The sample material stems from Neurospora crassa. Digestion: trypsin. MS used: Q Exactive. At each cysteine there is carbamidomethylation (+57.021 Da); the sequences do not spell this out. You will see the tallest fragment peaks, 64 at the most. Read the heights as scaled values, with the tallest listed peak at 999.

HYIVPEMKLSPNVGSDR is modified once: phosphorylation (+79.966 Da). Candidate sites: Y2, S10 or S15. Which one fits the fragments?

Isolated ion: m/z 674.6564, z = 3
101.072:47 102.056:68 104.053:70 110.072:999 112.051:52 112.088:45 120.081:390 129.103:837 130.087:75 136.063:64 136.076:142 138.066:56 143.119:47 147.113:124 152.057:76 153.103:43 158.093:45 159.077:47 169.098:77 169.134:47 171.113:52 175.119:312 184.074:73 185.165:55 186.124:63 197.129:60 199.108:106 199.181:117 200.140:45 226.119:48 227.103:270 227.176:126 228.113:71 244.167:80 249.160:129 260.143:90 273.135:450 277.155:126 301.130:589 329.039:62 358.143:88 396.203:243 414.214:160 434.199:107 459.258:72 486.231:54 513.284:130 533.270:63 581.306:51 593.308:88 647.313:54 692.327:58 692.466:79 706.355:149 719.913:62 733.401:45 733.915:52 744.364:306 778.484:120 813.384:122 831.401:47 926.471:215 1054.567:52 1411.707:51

The modification is placed on S10, which gives HYIVPEMKLS(ph)PNVGSDR. The site that agrees with y_4 at 434.199, y_5 at 533.270 and y_7 at 744.364 is S10 and not S15. There is a fit between b_2 at 301.130, b_3 at 414.214 and b_4 at 513.284 and S10, and none between b_2 at 301.130, b_3 at 414.214 and b_4 at 513.284 and Y2.

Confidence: confident
Fragment ions: 175.119: y_1, 434.199: y_4, 533.270: y_5, 647.313: y_6, 744.364: y_7, 301.130: b_2, 414.214: b_3, 513.284: b_4, 158.093: y_1-NH3, 813.384: y_8-H3PO4, 926.471: y_9-H3PO4, 1054.567: y_10-H3PO4, 593.308: y_11-H3PO4++, 1411.707: y_13-H3PO4, 706.355: y_13-H3PO4++, 396.203: b_3-H2O, 273.135: a_2, 169.134: internal VP-CO, 197.129: internal VP, 199.108: internal PE-CO, 227.103: internal PE, 249.160: internal YI-CO, 260.143: internal MK, 277.155: internal YI, 358.143: internal PEM, 102.056: imm. E, 104.053: imm. M, 110.072: imm. H, 112.088: imm. R-NH3, 136.076: imm. Y